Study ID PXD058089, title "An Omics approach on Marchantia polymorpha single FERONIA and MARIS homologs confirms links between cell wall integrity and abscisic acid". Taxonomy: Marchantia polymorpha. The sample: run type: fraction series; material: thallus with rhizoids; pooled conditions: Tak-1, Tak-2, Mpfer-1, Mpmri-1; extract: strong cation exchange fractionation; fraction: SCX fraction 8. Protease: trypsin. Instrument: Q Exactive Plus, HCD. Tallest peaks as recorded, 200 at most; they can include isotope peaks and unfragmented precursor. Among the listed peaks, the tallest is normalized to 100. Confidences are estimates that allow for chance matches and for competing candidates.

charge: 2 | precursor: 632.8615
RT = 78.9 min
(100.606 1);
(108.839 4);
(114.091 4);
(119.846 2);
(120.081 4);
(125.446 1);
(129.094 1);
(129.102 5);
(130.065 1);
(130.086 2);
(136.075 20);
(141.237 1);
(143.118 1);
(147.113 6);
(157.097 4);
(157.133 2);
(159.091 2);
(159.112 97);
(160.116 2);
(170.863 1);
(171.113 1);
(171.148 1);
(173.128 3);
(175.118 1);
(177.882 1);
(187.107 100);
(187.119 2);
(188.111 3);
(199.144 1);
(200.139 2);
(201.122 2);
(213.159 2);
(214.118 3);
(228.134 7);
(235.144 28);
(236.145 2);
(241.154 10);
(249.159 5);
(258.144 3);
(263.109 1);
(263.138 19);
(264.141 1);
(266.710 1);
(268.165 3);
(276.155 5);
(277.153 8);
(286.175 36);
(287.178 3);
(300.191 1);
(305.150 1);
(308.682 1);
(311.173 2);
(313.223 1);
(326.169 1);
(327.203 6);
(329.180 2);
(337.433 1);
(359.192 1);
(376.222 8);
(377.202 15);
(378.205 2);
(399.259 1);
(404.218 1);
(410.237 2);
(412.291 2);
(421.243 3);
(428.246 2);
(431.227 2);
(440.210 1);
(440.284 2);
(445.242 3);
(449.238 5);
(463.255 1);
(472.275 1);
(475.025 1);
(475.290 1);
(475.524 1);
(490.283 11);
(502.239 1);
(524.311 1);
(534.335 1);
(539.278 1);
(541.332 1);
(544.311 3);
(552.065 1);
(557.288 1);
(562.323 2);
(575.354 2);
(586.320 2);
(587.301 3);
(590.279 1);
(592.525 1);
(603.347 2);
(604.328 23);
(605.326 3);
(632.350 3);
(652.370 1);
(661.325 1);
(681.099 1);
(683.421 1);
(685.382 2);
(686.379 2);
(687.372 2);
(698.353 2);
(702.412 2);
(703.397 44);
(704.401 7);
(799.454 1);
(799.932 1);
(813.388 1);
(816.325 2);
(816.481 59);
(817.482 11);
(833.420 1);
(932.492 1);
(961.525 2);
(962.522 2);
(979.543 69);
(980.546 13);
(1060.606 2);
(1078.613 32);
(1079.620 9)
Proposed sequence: SVVYLVNLTEK
Reliability: 99%
Formula: C58H97N13O18 | Theoretical neutral mass: 1263.7075 Da | Cleavages seen: 9 of 10 | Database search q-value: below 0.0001 | Precursor neutral mass: 1263.708 Da
Ions assigned:
* 147.113 = y1
* 276.155 = y2
* 377.202 = y3
* 490.283 = y4
* 604.328 = y5
* 703.397 = y6
* 816.481 = y7
* 979.543 = y8
* 1078.613 = y9
* 187.107 = b2
* 286.175 = b3
* 449.238 = b4
* 562.323 = b5
* 129.102 = y1-H2O
* 130.086 = y1-NH3
* 258.144 = y2-H2O
* 359.192 = y3-H2O
* 472.275 = y4-H2O
* 586.320 = y5-H2O
* 587.301 = y5-NH3
* 685.382 = y6-H2O
* 799.454 = y7-NH3
* 961.525 = y8-H2O
* 1060.606 = y9-H2O
* 268.165 = b3-H2O
* 431.227 = b4-H2O
* 544.311 = b5-H2O
* 159.112 = a2
* 421.243 = a4
* 171.148 = int. VV-CO
* 199.144 = int. VV
* 200.139 = int. NL-CO
* 213.159 = int. LV
* 214.118 = int. VN
* 228.134 = int. NL
* 235.144 = int. VY-CO
* 249.159 = int. YL-CO
* 263.138 = int. VY
* 277.153 = int. YL
* 311.173 = int. NLT-H2O
* 327.203 = int. LVN
* 329.180 = int. NLT
* 376.222 = int. VYL
* 428.246 = int. VNLT
* 440.284 = int. LVNL
* 475.290 = int. VVYL
* 136.075 = Imm-Y
* 160.116 = a2 isotope
* 188.111 = b2 isotope
* 236.145 = int. VY-CO isotope
* 264.141 = int. VY isotope
* 287.178 = b3 isotope
* 378.205 = y3 isotope
* 605.326 = y5 isotope
* 704.401 = y6 isotope
* 817.482 = y7 isotope
* 962.522 = y8-H2O isotope
* 980.546 = y8 isotope
* 1079.620 = y9 isotope